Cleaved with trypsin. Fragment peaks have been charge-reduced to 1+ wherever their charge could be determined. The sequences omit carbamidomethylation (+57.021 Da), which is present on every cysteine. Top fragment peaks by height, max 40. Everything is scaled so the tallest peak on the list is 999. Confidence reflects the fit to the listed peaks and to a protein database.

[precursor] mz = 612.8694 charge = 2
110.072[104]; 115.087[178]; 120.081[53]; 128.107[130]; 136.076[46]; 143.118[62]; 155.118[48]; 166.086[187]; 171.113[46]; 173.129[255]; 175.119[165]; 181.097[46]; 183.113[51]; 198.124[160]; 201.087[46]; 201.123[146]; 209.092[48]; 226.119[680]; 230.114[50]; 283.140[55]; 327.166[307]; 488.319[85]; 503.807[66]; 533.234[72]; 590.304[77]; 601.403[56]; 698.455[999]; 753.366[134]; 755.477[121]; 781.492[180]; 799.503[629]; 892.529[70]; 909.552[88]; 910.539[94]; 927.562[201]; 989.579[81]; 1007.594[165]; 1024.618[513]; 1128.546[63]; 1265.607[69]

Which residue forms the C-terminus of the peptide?
Arginine [R].

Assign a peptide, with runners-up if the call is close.
  VTPQTPLTVLR, probability 0.99

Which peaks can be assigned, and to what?
698.455: y6 | 226.119: PQ internal | 799.503: y7 | 1024.618: y9 | 327.166: TPQ internal | 173.129: a2 | 927.562: y8 | 781.492: y7-H2O | 1007.594: y9-NH3 | 175.119: y1 | 198.124: PQ-CO internal | 201.123: b2 | 910.539: y8-NH3 | 909.552: y8-H2O | 488.319: y4 | 503.807: y9-H2O²⁺ | 601.403: y5 | 183.113: b2-H2O | 230.114: QT internal

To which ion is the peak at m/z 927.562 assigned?
m/z: 927.562 | Ion: y8 | Description: the last 8 residues (QTPLTVLR), charge 1+

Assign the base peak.
You are looking at y6 at m/z 698.455, which corresponds to the last 6 residues (PLTVLR), charge 1+.